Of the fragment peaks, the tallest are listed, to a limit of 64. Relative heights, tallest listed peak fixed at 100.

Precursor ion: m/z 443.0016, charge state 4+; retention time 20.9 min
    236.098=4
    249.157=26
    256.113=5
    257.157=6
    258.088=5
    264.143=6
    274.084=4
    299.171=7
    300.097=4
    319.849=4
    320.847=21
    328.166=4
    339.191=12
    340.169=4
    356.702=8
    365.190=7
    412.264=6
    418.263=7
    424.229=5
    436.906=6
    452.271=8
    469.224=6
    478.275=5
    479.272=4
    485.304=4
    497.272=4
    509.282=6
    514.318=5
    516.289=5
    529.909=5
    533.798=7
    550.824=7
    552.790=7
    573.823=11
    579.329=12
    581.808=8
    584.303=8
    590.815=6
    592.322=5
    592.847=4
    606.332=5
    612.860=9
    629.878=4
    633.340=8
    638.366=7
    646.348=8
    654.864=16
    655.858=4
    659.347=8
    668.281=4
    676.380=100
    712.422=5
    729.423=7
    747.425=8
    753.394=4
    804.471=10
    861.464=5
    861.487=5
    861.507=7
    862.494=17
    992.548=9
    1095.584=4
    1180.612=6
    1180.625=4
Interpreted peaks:
y4+: 579.33
y5+: 676.38
y6+: 804.47
y7+: 861.49
y8+: 992.55
y10+: 1180.61
y10++: 590.82
y11++: 654.86
y11+++: 436.91
y5-NH3+: 659.35
y10-H2O++: 581.81
y11-NH3++: 646.35
Candidates:
* ALYIKSTMGKPQRLY: 99%
Molecular formula: C81H133N21O21S | Precursor error: +3.8 ppm | Cleavages seen: 7 of 14 | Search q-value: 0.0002 | Source protein: Large ribosomal subunit protein uL1 (Rpl10a, P53026) | Taxon: Mus musculus | Observed mass: 1767.977 Da

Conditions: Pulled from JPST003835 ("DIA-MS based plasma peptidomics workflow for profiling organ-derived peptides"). Taxonomy: Mus musculus. Endogenous peptide extraction from mouse plasma (6 µL equivalent) and organs (400 µg equivalent); timsTOF HT LC-MS with DDA and DIA acquisition; some liver DDA runs compare precursor charge ranges 1-5 and 2-5. Experimental condition: material: cerebellum; extract: endogenous peptide extract. Take into account that no protease digestion was applied to these peptides. Instrument of acquisition: timsTOF HT.